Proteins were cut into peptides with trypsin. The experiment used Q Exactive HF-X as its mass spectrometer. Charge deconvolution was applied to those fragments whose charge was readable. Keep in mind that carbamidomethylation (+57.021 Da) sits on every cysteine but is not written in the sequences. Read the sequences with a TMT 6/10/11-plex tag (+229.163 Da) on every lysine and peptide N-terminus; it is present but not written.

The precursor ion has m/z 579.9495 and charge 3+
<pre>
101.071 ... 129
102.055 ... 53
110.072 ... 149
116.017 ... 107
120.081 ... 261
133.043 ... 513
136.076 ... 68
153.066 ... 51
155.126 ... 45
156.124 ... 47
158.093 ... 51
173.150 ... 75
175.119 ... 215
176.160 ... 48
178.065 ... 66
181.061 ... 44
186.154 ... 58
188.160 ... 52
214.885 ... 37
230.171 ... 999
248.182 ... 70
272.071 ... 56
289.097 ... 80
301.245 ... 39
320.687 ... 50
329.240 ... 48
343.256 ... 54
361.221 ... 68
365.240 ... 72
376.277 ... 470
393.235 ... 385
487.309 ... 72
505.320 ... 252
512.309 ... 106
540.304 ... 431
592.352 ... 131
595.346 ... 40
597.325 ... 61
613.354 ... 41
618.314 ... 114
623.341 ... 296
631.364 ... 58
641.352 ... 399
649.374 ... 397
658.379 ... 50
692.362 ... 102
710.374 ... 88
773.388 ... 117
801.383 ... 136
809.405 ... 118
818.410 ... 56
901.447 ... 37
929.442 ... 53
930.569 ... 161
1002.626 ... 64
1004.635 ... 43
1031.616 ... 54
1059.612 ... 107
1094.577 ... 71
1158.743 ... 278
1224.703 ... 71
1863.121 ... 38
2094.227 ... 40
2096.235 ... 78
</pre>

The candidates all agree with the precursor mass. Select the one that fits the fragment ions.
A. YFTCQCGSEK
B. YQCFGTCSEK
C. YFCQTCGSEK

Chosen: A (YFTCQCGSEK). Matches (b and y ions) = 10 for A, 4 for B and 8 for C.

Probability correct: 99%
Assignments: y(1)+ 376.277, y(2)+ 505.320, y(3)+ 592.352, y(4)+ 649.374, y(5)+ 809.405, b(1)+ 393.235, b(2)+ 540.304, b(3)+ 641.352, b(4)+ 801.383, b(5)+ 929.442, y(2)-H2O+ 487.309, y(4)-H2O+ 631.364, b(3)-H2O+ 623.341, a(1)+ 365.240, a(2)+ 512.309, a(3)+ 613.354, a(4)+ 773.388, a(5)+ 901.447, CQ internal 289.097, imm(Q) 101.071, imm(E) 102.055, imm(F) 120.081, imm(C(cam)) 133.043, imm(Y) 136.076, intact tag 230.171